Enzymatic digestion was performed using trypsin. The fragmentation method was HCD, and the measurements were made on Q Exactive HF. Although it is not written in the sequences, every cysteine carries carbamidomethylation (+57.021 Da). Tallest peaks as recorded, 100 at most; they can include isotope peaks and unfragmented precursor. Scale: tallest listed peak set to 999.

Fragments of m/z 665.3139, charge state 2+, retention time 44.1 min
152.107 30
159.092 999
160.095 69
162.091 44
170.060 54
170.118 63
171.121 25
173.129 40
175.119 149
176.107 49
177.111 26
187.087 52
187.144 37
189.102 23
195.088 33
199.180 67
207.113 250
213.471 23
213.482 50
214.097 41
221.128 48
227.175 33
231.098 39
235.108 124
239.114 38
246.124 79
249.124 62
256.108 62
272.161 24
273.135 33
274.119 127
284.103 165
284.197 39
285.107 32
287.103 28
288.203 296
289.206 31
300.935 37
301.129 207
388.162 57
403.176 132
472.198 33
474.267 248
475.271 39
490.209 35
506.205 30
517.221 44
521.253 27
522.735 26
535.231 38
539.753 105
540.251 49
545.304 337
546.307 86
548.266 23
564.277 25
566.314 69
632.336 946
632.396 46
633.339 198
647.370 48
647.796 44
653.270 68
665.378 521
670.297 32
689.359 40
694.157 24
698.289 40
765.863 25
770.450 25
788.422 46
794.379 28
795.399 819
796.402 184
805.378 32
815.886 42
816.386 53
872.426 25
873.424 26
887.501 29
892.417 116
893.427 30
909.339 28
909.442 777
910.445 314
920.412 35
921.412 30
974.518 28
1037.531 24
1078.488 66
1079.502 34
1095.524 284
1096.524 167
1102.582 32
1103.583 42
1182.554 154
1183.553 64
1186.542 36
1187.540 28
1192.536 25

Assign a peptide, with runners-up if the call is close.
#1 FSWNYSAGEIR (0.99)

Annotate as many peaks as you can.
175.119,y1
288.203,y2
474.267,y4
545.304,y5
632.336,y6
795.399,y7
909.442,y8
1095.524,y9
548.266,y9(2+)
1182.554,y10
235.108,b2
535.231,b4
698.289,b5
892.417,y8-NH3
1078.488,y9-NH3
539.753,y9-NH3(2+)
403.176,b3-H2O
517.221,b4-H2O
207.113,a2
670.297,a5
246.124,SW-CO internal
256.108,SW-H2O internal
273.135,WN-CO internal
274.119,SW internal
301.129,WN internal
388.162,SWN internal
159.092,imm(W)
160.095,imm(W) M+1
289.206,y2 M+1
475.271,y4 M+1
540.251,y9-NH3(2+) M+1
546.307,y5 M+1
633.339,y6 M+1
796.402,y7 M+1
893.427,y8-NH3 M+1
910.445,y8 M+1
1096.524,y9 M+1
1183.553,y10 M+1

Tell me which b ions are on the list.
b2, b4 and b5.

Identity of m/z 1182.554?
The ion y10 accounts for m/z 1182.554: the last 10 residues (SWNYSAGEIR), charge 1+.

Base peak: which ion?
m/z 159.092 is labelled imm(W), which refers to the immonium ion of tryptophan.